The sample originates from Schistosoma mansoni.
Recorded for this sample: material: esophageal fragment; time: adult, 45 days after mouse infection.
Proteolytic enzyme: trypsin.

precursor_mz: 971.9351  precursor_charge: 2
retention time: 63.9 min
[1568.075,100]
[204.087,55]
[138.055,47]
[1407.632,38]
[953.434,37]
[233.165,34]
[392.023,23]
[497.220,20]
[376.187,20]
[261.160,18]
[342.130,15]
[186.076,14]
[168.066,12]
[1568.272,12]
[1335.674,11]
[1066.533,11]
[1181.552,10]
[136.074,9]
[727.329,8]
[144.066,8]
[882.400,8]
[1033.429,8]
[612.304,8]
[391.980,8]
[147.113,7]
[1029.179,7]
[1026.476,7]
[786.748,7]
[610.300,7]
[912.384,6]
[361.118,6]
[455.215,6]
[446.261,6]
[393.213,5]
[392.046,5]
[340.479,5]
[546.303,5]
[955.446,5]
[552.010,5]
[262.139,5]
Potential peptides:
* FIDC[Carbamidomethyl]PEDIAFC[Carbamidomethyl]EALDK: 99%
PTMs: carbamidomethylation on C4 and carbamidomethylation on C11 | Elemental formula: C85H127N19O29S2 | Monoisotopic mass: 1941.8489 Da | Precursor error: +3.5 ppm | Protein: MIF4G domain-containing protein (A0A3Q0KQJ0) | Taxon: Schistosoma mansoni
Assigned peaks:
1407.63 y12
953.43 y8
233.17 a2
376.19 b3
261.16 b2
342.13 internal-PED
1066.53 y9
1181.55 y10
882.40 y7
147.11 y1
361.12 internal-C[Carbamidomethyl]EA
455.22 internal-PEDI
446.26 y4
262.14 y2